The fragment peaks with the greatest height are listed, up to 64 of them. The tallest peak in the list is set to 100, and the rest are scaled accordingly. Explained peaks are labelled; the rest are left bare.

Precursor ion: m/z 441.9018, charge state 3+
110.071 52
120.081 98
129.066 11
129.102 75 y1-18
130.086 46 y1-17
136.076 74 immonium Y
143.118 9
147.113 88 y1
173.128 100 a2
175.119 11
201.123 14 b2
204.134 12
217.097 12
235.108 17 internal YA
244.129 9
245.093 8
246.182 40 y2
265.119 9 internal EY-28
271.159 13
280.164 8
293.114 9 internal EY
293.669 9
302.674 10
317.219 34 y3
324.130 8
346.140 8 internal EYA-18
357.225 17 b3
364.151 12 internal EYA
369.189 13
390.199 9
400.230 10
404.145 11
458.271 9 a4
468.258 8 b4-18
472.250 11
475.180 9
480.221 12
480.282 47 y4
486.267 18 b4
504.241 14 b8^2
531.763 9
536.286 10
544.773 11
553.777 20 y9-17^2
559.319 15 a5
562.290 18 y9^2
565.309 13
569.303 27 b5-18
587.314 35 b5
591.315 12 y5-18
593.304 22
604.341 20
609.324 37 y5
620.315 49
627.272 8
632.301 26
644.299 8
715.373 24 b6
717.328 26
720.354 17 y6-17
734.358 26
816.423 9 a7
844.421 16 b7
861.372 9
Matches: {"SLRETQEYAVK": "99%"}
Mods: none
Elemental formula: C57H94N16O20
Precursor error: +0.4 ppm
Cleavages seen: 9 of 10
Observed mass: 1322.684 Da
Residues whose order the peaks leave open: S1-L2

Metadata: Protease: trypsin. The mass spectrometer used was Orbitrap Exploris 480, with HCD as the fragmentation method.